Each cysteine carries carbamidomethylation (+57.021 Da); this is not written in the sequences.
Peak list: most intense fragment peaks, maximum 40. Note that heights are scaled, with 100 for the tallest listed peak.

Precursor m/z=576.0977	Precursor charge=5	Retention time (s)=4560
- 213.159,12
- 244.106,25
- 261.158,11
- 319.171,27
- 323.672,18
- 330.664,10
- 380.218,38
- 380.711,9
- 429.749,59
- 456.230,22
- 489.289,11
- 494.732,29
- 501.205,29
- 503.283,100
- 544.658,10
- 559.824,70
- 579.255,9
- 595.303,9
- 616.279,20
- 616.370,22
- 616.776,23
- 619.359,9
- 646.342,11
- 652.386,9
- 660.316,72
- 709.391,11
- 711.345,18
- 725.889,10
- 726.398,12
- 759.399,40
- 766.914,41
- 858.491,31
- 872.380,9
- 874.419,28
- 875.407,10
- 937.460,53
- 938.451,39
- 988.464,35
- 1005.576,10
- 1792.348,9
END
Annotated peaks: 319.171 -> y3 +GSR, 456.230 -> y4 +H, 660.316 -> y6 +GF, 330.664 -> y6²⁺, 759.399 -> y7 +V, 874.419 -> y8 +D, 988.464 -> y9 +N, 494.732 -> y9²⁺, 616.279 -> y11²⁺ +GW, 646.342 -> b6, 323.672 -> b6²⁺, 380.218 -> b7²⁺ +L, 858.491 -> b8 +V, 429.749 -> b8²⁺, 1005.576 -> b9 +F, 503.283 -> b9²⁺, 559.824 -> b10²⁺ +L, 616.370 -> b11²⁺ +L, 709.391 -> b13²⁺ +AD, 766.914 -> b14²⁺ +D, 579.255 -> y10-NH3²⁺, 213.159 -> internal-LV, 244.106 -> internal-GW, 261.158 -> internal-FL, 616.776 -> y11²⁺+i
Proposed peptide: ASRPPHLVFLLADDLGWNDVGFHGSR, 99%
PTMs: none | Calculated mass: 2875.4518 Da | Explained intensity: 76% | Bonds covered: 15 of 25 | Species: Homo sapiens | Observed mass: 2875.452 Da

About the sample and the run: This one is from Homo sapiens. Sample details: material: urine; method: MStern blot, Q Exactive, 75 min gradient, DDA. Note that fragmentation was by HCD.